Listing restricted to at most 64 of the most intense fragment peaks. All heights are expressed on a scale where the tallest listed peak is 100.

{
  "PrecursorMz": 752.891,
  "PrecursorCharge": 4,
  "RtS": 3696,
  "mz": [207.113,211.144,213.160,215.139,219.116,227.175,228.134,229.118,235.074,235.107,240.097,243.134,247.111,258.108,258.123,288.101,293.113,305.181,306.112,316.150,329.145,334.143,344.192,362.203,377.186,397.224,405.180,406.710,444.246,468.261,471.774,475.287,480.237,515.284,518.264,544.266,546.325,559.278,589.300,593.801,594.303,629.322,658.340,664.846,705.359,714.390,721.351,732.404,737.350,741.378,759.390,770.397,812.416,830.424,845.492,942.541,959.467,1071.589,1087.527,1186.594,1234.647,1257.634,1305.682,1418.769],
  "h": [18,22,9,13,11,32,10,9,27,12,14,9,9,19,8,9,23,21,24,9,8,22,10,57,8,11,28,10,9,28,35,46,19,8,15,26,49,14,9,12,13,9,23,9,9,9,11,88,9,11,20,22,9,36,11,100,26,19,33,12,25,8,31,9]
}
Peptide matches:
  SDLKDVTAEQVASM[Oxidation]VIAYEPIWAIGTGK, almost certain
Modified residues: oxidation on M14 | Elemental formula: C134H214N32O44S | Monoisotopic mass: 3007.5212 Da | Bond coverage: 21 of 27 | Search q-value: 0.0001 | Organism: Roseburia intestinalis
Peak labels: 207.113 [internal AY-28]; 211.144 [internal PI]; 213.160 [internal VI]; 219.116 [internal M[Oxidation]V-28]; 228.134 [internal QV]; 229.118 [internal DL]; 235.074 [internal SM[Oxidation]]; 235.107 [internal AY]; 240.097 [internal EQ-18]; 247.111 [internal M[Oxidation]V]; 258.108 [internal EQ]; 258.123 [internal WA]; 288.101 [internal ASM[Oxidation]-18]; 293.113 [internal YE]; 305.181 [y3]; 306.112 [internal ASM[Oxidation]]; 316.150 [b3]; 329.145 [internal AEQ]; 334.143 [internal SM[Oxidation]V]; 344.192 [y4-18]; 362.203 [y4]; 397.224 [internal PIW]; 405.180 [internal VASM[Oxidation]]; 406.710 [b8-18^2+]; 444.246 [b4]; 468.261 [internal PIWA]; 471.774 [y9^2+]; 475.287 [y5]; 480.237 [b9^2+]; 544.266 [b10^2+]; 546.325 [y6]; 559.278 [b5]; 593.801 [b11^2+]; 594.303 [b11^2+ M+1]; 629.322 [b12^2+]; 658.340 [b6]; 714.390 [y7-18]; 732.404 [y7]; 737.350 [b14-18^2+]; 741.378 [b7-18]; 759.390 [b7]; 812.416 [b8-18]; 830.424 [b8]; 845.492 [y8]; 942.541 [y9]; 959.467 [b9]; 1071.589 [y10]; 1087.527 [b10]; 1186.594 [b11]; 1234.647 [y11]; 1257.634 [b12]; 1305.682 [y12]; 1418.769 [y13]

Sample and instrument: The sample material stems from Roseburia intestinalis L1-82. Conditions of this sample: strain: L1-82; genome: PRJNA30005; medium: YCFA with 0.5% glucose; time: mid-exponential phase. Proteolysis: trypsin. Spectra were acquired by HCD fragmentation; the instrument was Q Exactive.